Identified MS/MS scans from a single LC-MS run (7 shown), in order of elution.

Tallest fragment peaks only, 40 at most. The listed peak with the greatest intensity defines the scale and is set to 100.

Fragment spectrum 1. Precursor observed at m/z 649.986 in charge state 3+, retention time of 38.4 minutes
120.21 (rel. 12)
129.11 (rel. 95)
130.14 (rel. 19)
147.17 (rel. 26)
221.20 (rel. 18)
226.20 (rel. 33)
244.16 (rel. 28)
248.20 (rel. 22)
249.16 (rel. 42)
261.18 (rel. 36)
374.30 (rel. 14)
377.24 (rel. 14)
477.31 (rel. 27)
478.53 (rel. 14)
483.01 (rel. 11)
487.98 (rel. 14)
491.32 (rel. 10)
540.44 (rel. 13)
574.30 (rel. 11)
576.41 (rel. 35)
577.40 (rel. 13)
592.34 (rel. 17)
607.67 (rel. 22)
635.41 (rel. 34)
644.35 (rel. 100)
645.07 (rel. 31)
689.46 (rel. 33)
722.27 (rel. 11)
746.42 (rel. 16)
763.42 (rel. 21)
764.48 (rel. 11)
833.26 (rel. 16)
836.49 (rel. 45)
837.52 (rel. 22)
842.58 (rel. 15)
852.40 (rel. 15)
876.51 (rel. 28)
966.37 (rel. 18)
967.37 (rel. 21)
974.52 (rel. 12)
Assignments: immonium F at 120.21 | y1-18 at 129.11 | y1 at 147.17 | y2-17 at 244.16 | b2-18 at 248.20 | b2-17 at 249.16 | y2 at 261.18 | y3 at 374.30 | b3-17 at 377.24 | y4 at 477.31 | y8(2+) at 483.01 | b4-17 or b12(3+) at 491.32 | y9(2+) at 540.44 | y5 at 576.41 | y5 iso1 at 577.40 | b5-17 at 592.34 | y15(3+) at 607.67 | prec-18(3+) at 644.35 | y6 at 689.46 | b6-18 at 722.27 | y7 at 836.49 | y7 iso1 at 837.52 | b7-17 at 852.40 | b8-17 at 967.37
Proposed sequence: QHQNTMEDKFIVCLNK [good]
Protein's organism: Homo sapiens

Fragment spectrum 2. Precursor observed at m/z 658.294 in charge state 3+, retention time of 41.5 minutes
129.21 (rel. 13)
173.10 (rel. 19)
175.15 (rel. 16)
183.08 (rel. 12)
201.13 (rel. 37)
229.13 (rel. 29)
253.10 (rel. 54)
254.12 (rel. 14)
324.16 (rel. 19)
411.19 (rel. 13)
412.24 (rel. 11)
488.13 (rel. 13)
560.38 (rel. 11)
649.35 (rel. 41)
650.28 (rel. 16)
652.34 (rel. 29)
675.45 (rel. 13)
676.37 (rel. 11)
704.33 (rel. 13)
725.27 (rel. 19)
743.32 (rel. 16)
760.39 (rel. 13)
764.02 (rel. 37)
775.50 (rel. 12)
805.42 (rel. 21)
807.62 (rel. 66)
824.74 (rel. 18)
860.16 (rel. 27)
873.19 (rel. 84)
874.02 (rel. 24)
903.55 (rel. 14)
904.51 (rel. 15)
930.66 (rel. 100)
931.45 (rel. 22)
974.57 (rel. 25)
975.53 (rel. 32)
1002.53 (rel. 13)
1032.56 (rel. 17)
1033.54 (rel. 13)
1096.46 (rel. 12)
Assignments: y1 at 175.15 | a2 at 201.13 | b2 at 229.13 | y5 at 649.35 | y5 iso1 at 650.28 | prec-18(3+) at 652.34 | y13(2+) at 764.02 | y14(2+) at 807.62 | y15(2+) at 873.19 | y7-17 at 903.55 | y16(2+) at 930.66
Proposed sequence: IDMSSNNGCMRDPTLYR [good]
Protein's organism: Homo sapiens

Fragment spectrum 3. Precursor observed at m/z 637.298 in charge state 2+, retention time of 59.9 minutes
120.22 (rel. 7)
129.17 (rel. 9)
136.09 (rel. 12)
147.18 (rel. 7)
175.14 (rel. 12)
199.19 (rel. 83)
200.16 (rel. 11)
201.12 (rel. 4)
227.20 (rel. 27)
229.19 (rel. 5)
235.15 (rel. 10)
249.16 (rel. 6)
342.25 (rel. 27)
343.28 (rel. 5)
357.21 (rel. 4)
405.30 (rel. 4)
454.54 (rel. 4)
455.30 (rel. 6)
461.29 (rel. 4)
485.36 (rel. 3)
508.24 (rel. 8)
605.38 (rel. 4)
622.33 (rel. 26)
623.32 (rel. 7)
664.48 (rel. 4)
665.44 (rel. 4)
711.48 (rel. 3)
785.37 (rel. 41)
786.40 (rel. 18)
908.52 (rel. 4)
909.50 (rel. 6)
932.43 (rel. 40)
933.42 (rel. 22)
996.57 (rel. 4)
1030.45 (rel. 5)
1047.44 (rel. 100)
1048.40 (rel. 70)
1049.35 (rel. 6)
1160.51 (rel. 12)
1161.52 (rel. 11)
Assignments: immonium F at 120.22 | immonium Y at 136.09 | y1 at 175.14 | a2 at 199.19 | b2 at 227.20 | b3 at 342.25 | y3 at 405.30 | a4 at 461.29 | y4 at 508.24 | y5-17 at 605.38 | y5 at 622.33 | y5 iso1 at 623.32 | y6 at 785.37 | y6 iso1 at 786.40 | y7 at 932.43 | y7 iso1 at 933.42 | y8-17 at 1030.45 | y8 at 1047.44 | y8 iso1 at 1048.40 | y9 at 1160.51 | y9 iso1 at 1161.52
Proposed sequence: LLDFYNCTER [good]
Protein's organism: Homo sapiens

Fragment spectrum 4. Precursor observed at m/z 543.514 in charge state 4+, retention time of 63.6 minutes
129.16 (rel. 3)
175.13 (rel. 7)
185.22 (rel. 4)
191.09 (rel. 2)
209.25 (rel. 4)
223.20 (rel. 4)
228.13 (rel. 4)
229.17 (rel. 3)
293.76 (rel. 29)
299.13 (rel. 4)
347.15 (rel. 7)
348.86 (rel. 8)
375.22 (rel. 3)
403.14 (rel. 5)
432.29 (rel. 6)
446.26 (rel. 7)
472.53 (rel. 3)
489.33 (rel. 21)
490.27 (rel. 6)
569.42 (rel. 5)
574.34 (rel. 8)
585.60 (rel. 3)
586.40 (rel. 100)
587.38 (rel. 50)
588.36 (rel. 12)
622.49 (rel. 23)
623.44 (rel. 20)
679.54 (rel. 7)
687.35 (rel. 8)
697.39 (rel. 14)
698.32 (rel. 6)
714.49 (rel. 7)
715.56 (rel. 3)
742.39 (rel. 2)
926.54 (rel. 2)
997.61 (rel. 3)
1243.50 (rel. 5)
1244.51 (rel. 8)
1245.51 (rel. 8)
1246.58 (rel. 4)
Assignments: a1 at 129.16 | y1 at 175.13 | y6(2+) at 293.76 | y3 at 375.22 | y4 at 432.29 | y6 at 586.40 | b11(2+) at 622.49 | b12(2+) at 679.54 | b11 at 1244.51
Proposed sequence: RIPSEEASQMDLLDGPGAER [good]
PTMs: none; Calculated mass: 2170.0324 Da; Share of listed intensity explained: 43%; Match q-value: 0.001; Protein's organism: Homo sapiens

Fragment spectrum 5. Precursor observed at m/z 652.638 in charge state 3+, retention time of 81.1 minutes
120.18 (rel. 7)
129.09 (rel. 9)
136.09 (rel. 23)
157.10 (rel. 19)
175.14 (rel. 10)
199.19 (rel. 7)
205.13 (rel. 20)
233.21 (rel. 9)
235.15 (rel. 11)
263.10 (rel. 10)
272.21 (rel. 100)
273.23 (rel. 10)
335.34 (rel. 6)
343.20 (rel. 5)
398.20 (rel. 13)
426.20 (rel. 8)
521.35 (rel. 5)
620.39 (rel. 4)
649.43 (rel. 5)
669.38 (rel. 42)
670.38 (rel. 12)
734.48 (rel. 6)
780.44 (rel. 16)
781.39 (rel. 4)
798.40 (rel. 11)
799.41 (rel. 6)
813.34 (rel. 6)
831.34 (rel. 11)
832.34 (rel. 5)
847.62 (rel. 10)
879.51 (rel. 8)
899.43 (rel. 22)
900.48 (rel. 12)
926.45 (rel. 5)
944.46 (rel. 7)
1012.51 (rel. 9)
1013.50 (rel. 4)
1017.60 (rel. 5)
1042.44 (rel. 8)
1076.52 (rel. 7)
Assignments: immonium F at 120.18 | immonium Y at 136.09 | y1-18 at 157.10 | y1 at 175.14 | a2 at 205.13 | b2 at 233.21 | y2 at 272.21 | y6(2+) at 335.34 | y6 at 669.38 | y6 iso1 at 670.38 | y7-18 at 780.44 | y7 at 798.40 | y7 iso1 at 799.41 | b7-18 at 813.34 | b7 at 831.34 | b7 iso1 at 832.34 | y8 at 899.43 | y8 iso1 at 900.48 | b8-18 at 926.45 | b8 at 944.46 | y9 at 1012.51 | y9 iso1 at 1013.50
Proposed sequence: TMGFCYQILTEPNADPR [good]
Protein's organism: Homo sapiens

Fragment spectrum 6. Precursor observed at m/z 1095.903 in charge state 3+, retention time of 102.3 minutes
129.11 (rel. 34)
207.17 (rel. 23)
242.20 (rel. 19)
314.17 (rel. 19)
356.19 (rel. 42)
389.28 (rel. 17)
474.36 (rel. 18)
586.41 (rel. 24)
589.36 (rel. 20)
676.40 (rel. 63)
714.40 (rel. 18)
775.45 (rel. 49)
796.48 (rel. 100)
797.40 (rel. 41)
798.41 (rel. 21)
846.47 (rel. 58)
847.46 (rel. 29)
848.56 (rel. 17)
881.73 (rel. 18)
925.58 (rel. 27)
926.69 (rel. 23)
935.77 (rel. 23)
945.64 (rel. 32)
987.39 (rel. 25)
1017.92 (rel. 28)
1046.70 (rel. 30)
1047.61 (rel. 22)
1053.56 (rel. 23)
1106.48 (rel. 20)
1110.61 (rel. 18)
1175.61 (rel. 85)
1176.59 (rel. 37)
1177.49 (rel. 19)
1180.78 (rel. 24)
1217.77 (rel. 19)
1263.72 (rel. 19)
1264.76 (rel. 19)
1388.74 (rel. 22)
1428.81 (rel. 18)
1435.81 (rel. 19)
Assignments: b2 at 242.20 | y4-18 or b9-18(2+) at 474.36 | y5 at 589.36 | y6 at 676.40 | y7 at 775.45 | y8 at 846.47 | y8 iso1 at 847.46 | y9 at 945.64 | y10 at 1046.70 | y10 iso1 at 1047.61 | y11 at 1175.61 | y11 iso1 at 1176.59 | y13 at 1388.74 | b14 at 1428.81
Proposed sequence: LKPPFPADVGVFGCPTTVANVETVAVSPTICR [good]
Protein's organism: Homo sapiens

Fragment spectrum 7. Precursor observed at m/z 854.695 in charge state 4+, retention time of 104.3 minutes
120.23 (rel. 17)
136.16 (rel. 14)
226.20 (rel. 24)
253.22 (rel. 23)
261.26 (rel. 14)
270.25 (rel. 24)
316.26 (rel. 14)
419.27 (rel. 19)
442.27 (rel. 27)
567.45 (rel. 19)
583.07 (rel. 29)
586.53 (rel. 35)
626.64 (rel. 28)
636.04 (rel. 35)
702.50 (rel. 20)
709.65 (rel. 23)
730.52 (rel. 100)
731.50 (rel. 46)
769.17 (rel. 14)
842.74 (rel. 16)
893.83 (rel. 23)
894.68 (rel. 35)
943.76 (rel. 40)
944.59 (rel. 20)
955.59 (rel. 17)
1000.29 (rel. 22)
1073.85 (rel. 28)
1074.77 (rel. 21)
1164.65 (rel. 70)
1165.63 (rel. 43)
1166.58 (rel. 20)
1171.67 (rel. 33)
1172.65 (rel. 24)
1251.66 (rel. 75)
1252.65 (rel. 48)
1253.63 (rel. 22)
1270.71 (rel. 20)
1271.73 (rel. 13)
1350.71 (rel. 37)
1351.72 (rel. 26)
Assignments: immonium F at 120.23 | immonium Y at 136.16 | b2-17 at 253.22 | b2 at 270.25 | b5 at 567.45 | y10(2+) at 583.07 | b10(2+) at 586.53 | y11(2+) at 626.64 | b11(2+) at 636.04 | a6 at 702.50 | b12(2+) at 709.65 | b6 at 730.52 | b6 iso1 at 731.50 | y14(2+) at 769.17 | y15(2+) at 842.74 | y16(2+) at 893.83 | y17(2+) at 943.76 | b8 at 955.59 | y18(2+) at 1000.29 | y19(2+) at 1073.85 | y10 at 1164.65 | y10 iso1 at 1165.63 | b10 at 1171.67 | b10 iso1 at 1172.65 | y11 at 1251.66 | y11 iso1 at 1252.65 | b11 at 1270.71 | b11 iso1 at 1271.73 | y12 at 1350.71 | y12 iso1 at 1351.72
Proposed sequence: LRPLSYPQTDVFLVCFSVVSPSSFENVKEK [good]
Protein's organism: Homo sapiens

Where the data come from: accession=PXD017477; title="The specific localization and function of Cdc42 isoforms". Source species: Homo sapiens. Conditions of this sample: strain: HEK; material: cell lysate; extract: GFP-Trap immunoprecipitation, on-bead trypsin/LysC digest; time: 2 days after transfection. The digest was prepared with trypsin. Spectra from Orbitrap Fusion, fragmentation method HCD. Fragment masses are of low resolution, good to about 0.5 m/z.